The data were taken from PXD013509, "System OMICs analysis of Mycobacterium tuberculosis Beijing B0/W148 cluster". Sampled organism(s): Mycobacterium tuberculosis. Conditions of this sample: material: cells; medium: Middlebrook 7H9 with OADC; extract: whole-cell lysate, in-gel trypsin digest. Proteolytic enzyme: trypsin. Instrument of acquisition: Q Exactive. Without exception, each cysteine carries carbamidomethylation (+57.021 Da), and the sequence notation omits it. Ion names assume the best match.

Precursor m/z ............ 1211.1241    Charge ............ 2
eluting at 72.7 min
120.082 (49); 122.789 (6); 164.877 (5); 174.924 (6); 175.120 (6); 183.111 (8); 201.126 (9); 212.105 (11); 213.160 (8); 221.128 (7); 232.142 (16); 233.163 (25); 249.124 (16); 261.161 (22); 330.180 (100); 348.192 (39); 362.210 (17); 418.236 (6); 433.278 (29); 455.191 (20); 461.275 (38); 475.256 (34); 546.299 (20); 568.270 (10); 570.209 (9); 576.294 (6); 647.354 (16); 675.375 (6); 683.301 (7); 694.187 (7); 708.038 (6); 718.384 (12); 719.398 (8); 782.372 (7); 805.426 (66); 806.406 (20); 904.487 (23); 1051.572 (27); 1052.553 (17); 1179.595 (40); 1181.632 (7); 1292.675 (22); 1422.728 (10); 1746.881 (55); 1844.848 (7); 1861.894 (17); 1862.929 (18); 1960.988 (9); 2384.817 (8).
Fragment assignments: 175.12 = y1 +R, 232.14 = y2 +G, 418.24 = y4 +SV, 475.26 = y5 +G, 546.30 = y6 +A, 647.35 = y7 +T, 718.38 = y8 +A, 805.43 = y9 +S, 904.49 = y10 +V, 1051.57 = y11 +F, 1179.60 = y12 +Q, 1292.68 = y13 +I, 1746.88 = y17, 1861.89 = y18 +D, 1960.99 = y19 +V, 201.13 = b2 +VT, 348.19 = b3 +F, 461.28 = b4 +I, 675.38 = b6 +VD, 1844.85 = y18-NH3, 183.11 = b2-H2O, 330.18 = b3-H2O, 212.11 = internal-PN, 213.16 = internal-IV, 221.13 = internal-TF-CO, 249.12 = internal-TF, 261.16 = internal-FI, 362.21 = internal-TFI, 455.19 = internal-PNNE, 568.27 = internal-PNNEI, 120.08 = Imm-F
Top candidate: VTFIVDPNNEIQFVSATAGSVGR, probability 0.99
Modified residues: none; Chemical formula: C107H169N29O35; Calculated monoisotopic mass: 2420.2336 Da; Mass error: +0.0 ppm; Intensity explained: 79%; Bond coverage: 17 of 22; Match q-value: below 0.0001; Protein match: Alkyl hydroperoxide reductase C (ahpC, P9WQB7); Position in protein: 134-156; Species: Mycobacterium tuberculosis; Precursor neutral mass: 2420.234 Da